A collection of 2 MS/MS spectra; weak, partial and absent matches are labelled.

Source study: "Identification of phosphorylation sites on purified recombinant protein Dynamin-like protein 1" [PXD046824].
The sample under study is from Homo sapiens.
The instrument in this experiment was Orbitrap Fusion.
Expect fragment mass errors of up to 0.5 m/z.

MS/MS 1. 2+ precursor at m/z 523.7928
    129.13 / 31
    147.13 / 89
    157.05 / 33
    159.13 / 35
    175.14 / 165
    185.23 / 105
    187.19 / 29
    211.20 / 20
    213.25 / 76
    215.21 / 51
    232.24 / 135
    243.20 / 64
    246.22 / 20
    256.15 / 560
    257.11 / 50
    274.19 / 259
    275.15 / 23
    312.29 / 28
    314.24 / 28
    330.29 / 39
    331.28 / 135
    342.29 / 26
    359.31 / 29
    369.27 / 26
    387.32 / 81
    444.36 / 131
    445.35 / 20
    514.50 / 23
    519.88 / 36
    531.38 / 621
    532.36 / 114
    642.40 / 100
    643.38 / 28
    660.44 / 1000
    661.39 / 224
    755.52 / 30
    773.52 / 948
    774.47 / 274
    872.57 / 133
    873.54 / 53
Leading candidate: SSVLESLVGR
Reliability: 90%
Other candidates: AAIM[Oxidation]AEIRR (5%)
Error: -5.5 ppm; Residues whose order the peaks leave open: S1-V3, G9-R10
Peak annotations (first sequence): 232.24 = y2+ | 331.28 = y3+ | 444.36 = y4+ | 531.38 = y5+ | 660.44 = y6+ | 773.52 = y7+ | 274.19 = b3+ | 387.32 = b4+ | 215.21 = y2-NH3+ | 314.24 = y3-NH3+ | 642.40 = y6-H2O+ | 755.52 = y7-H2O+ | 157.05 = b2-H2O+ | 256.15 = b3-H2O+ | 369.27 = b4-H2O+ | 147.13 = a2+ | 246.22 = a3+ | 359.31 = a4+ | 175.14 = b2+ or y1+ | 872.57 = y8+ or b9+ | 445.35 = y4+ isotope | 532.36 = y5+ isotope | 661.39 = y6+ isotope | 774.47 = y7+ isotope

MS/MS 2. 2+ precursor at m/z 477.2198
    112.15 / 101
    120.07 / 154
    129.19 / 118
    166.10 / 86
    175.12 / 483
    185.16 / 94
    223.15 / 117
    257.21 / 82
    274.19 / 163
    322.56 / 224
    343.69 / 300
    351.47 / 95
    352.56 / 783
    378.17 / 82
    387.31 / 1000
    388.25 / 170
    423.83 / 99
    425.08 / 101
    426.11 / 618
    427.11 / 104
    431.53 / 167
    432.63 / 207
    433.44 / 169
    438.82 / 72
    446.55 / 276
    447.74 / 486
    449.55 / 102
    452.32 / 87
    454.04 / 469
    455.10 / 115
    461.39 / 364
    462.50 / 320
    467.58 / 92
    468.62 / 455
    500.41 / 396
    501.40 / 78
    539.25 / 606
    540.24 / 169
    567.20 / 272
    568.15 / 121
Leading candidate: SWLGGMM[Oxidation]R
Reliability: 55%
Other candidates: SWLGGM[Oxidation]MR (40%)
The doubt is over which residue is modified.
Peak annotations (first sequence): 175.12 = y1+ | 567.20 = y5+ | 274.19 = b2+ | 387.31 = b3+ | 468.62 = prec-H2O++ | 388.25 = b3+ isotope | 568.15 = y5+ isotope